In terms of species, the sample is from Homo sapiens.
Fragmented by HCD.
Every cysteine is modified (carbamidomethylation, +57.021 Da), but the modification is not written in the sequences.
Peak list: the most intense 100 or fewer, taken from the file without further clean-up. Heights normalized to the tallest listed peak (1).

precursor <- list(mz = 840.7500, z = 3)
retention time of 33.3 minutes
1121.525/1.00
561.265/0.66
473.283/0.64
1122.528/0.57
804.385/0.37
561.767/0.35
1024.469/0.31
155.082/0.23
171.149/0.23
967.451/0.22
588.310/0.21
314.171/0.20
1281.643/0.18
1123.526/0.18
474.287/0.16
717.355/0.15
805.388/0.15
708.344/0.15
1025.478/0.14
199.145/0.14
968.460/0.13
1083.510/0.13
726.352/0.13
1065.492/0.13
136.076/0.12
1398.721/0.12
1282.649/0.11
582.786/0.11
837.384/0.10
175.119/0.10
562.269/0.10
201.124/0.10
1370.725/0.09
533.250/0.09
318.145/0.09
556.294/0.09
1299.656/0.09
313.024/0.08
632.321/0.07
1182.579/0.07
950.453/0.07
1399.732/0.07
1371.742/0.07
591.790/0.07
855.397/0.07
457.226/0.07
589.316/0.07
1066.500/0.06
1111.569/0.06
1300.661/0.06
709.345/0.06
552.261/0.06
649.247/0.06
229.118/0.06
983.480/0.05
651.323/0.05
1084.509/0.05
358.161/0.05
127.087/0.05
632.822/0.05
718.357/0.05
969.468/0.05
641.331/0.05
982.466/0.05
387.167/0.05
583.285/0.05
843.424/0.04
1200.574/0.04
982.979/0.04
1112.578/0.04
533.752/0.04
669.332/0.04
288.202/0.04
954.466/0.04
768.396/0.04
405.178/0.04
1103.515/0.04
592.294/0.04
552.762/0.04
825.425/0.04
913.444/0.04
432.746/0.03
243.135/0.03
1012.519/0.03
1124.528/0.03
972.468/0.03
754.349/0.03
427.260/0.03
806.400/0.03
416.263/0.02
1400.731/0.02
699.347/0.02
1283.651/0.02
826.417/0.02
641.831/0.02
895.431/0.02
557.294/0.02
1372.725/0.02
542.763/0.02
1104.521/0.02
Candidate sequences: {"(+42.01)-AATVARPSASSASTVPGYSEDGGALR": "confident"}
Chemical formula: C105H170N32O40; Mass error: +1.2 ppm
Peak labels:
127.087  internal PG-CO
136.076  imm Y
155.082  internal PG
175.119  y(1)
201.124  internal TV
288.202  y(2)
318.145  internal PGY
405.178  internal PGYS
416.263  y(4)
473.283  y(5)
474.287  y(5) isotope
552.261  y(11)-H2O 2+
552.762  y(11)-H2O 2+ isotope
561.265  y(11) 2+
561.767  y(11) 2+ isotope
562.269  y(11) 2+ 2nd isotope
588.310  y(6)
589.316  y(6) isotope
591.790  b(13)-NH3 2+
592.294  b(13)-NH3 2+ isotope
649.247  internal PGYSED
699.347  y(7)-H2O
717.355  y(7)
718.357  y(7) isotope
768.396  b(17)-H2O 2+
804.385  y(8)
805.388  y(8) isotope
967.451  y(9)
968.460  y(9) isotope
969.468  y(9) 2nd isotope
1024.469  y(10)
1025.478  y(10) isotope
1103.515  y(11)-H2O
1104.521  y(11)-H2O isotope
1121.525  y(11)
1122.528  y(11) isotope
1123.526  y(11) 2nd isotope
1124.528  y(11) 3rd isotope
1182.579  b(13)-NH3